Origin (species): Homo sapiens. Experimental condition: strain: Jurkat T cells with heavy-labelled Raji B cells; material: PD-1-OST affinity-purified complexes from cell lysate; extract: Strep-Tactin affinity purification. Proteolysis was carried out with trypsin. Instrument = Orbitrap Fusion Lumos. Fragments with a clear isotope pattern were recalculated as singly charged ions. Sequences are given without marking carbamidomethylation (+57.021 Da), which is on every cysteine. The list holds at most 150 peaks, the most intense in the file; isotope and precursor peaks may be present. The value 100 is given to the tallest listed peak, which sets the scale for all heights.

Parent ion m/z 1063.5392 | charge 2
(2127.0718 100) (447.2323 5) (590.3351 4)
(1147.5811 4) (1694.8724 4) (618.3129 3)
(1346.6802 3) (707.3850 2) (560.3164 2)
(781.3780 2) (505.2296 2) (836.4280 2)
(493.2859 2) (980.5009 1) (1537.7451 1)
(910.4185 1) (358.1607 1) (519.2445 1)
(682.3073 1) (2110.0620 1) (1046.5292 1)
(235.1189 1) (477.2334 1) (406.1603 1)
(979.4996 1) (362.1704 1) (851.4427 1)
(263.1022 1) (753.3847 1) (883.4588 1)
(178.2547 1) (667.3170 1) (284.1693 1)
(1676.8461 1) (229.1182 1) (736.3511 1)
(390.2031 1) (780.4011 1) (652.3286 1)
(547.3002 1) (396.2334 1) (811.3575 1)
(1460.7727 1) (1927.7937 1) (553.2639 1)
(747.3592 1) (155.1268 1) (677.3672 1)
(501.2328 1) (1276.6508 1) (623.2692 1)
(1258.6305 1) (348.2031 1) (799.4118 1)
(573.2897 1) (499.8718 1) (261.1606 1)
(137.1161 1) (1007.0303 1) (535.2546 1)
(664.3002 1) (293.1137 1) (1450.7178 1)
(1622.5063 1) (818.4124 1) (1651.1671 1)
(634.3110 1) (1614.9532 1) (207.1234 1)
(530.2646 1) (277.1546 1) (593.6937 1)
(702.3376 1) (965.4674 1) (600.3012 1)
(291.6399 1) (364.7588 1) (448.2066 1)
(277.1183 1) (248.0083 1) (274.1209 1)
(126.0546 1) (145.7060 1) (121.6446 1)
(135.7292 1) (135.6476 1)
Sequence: DFVAPHLAQPTGSQSPPPGSK(+8.01)
Probability: 0.60
Neutral mass: 2125.064 Da
Annotated peaks: [(155.1268, "y1"), (396.2334, "y4"), (493.2859, "y5"), (590.3351, "y6"), (677.3672, "y7"), (1147.5811, "y12"), (1346.6802, "y14"), (263.1022, "b2"), (362.1704, "b3"), (530.2646, "b5"), (667.3170, "b6"), (780.4011, "b7"), (851.4427, "b8"), (979.4996, "b9"), (137.1161, "y1-H2O"), (1258.6305, "y13-NH3"), (1676.8461, "y17-NH3"), (652.3286, "b13-H2O++")]